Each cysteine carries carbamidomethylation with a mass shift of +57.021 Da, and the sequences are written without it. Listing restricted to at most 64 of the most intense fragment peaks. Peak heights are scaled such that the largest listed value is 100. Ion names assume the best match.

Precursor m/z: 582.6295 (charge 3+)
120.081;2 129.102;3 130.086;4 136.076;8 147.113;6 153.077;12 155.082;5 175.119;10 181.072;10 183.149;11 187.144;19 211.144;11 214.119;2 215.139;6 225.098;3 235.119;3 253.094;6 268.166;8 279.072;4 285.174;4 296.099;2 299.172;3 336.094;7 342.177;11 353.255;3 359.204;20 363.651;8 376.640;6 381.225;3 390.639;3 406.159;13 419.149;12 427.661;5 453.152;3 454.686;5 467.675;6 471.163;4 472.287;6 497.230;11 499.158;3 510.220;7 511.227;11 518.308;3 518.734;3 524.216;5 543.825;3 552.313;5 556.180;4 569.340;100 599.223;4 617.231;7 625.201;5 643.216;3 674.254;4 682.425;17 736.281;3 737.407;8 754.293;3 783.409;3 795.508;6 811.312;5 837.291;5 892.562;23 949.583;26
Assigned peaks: y1 at 175.119, y3 at 359.204, y4 at 472.287, y5 at 569.340, y5^2 at 285.174, y6 at 682.425, y7 at 795.508, y8 at 892.562, y9 at 949.583, y10^2 at 543.825, y15^2 at 783.409, b1 at 181.072, b2 at 296.099, b8^2 at 427.661, y3-NH3 at 342.177, y5-NH3 at 552.313, a1 at 153.077, GP internal at 155.082, PL-CO internal at 183.149, PL internal at 211.144, SH internal at 225.098, GPL internal at 268.166, Imm-Y at 136.076
Assignment: [+43.0058]-HDGYGSHGPLLPLPSR
How sure: high
Modified residues: carbamylation on the N-terminus; Molecular formula: C77H116N24O23; Mass error: +1.2 ppm; Bonds covered: 11 of 15; Source protein: Heterogeneous nuclear ribonucleoprotein L-like (HNRNPLL, Q8WVV9); Protein positions: 288-303; Taxon: Homo sapiens; Observed mass: 1744.867 Da

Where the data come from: Origin (species): Homo sapiens. Recorded for this sample: clinical group: histologically normal; time: adult; material: CD4+ T cells; extract: basic reversed-phase peptide fractionation; method: basic reversed-phase fractionation, LTQ Orbitrap Elite; fraction: 20. The protease here was trypsin. Frag. method: HCD.